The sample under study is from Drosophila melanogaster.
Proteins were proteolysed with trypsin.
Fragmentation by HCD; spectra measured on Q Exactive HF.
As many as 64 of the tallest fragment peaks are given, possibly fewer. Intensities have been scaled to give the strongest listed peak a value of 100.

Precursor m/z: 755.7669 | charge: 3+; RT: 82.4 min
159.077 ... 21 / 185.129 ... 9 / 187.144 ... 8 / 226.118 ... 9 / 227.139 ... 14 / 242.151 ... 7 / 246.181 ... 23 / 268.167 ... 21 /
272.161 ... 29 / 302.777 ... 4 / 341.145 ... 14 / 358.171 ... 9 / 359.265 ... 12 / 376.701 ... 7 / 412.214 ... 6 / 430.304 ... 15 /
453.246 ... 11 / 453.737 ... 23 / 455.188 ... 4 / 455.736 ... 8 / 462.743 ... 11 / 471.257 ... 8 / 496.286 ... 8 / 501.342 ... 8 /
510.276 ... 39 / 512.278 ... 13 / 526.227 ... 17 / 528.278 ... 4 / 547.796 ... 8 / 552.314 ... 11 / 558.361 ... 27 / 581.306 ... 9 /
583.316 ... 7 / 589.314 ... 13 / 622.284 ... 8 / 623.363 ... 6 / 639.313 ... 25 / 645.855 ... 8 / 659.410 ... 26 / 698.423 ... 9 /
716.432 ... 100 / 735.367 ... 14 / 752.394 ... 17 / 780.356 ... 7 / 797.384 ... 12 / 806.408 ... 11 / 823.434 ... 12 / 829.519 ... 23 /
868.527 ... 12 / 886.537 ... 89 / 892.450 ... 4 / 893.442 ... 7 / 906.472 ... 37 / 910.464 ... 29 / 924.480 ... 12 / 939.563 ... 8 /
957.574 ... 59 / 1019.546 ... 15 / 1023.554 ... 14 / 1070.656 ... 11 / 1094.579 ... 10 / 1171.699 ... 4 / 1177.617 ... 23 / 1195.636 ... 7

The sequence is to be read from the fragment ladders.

Neutral precursor mass: 2264.279 Da, from m/z 755.7669 at charge 3+.

In the y series, reading runs from the C-terminus and begins at water plus a proton (19.018):
y2 246.181: +227.163 = a gap that fits K + V (order open)
y3 359.265: +113.084 = L/I
y4 430.304: +71.039 = A
y5 501.342: +71.038 = A
y6 558.361: +57.019 = G
y7 659.410: +101.049 = T
y8 716.432: +57.022 = G
y9 829.519: +113.087 = L/I
y10 886.537: +57.018 = G
y11 957.574: +71.037 = A
y12 1070.656: +113.082 = L/I
y13 1171.699: +101.043 = T
Difference between MH+ and the last y ion: 1093.59 = a gap, not read here

b series from the N-terminal end, starting value H+ (1.007):
b2 159.077: +158.070 = a gap that fits A + S, or G + T (order open)
b3 272.161: +113.084 = L/I
b 797.384: +525.223 = a gap, not read here
b 910.464: +113.080 = L/I
b 1023.554: +113.090 = L/I
b 1094.579: +71.025 = A
b 1195.636: +101.057 = T

That gives [gap 158.070]L[gap 525.223]LLATLAGLGTGAAL[gap 227.163]; these steps do not settle the rest. Read L as L or I.

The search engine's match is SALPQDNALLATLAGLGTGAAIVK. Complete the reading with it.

158.070 = SA (calculated 158.069)
525.223 = PQDNA (calculated 525.218)
227.163 = VK (calculated 227.163)
The peptide's calculated mass is 2264.274 Da.

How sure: very strong, 99%
Peak labels: y2 246.181, y3 359.265, y4 430.304, y5 501.342, y6 558.361, y7 659.410, y8 716.432, y9 829.519, y10 886.537, y11 957.574, y12 1070.656, y13 1171.699, b2 159.077, b3 272.161, b8 797.384, b9 910.464, b10 1023.554, b11 1094.579, b12 1195.636, y8-H2O 698.423, y10-H2O 868.527, y11-H2O 939.563, b8-NH3 780.356, b9-H2O 892.450, b9-NH3 893.442, b12-H2O 1177.617, int AL 185.129, int PQ 226.118, int LAG 242.151, int PQD 341.145, int PQDN 455.188, int PQDNA 526.227, int PQDNAL 639.313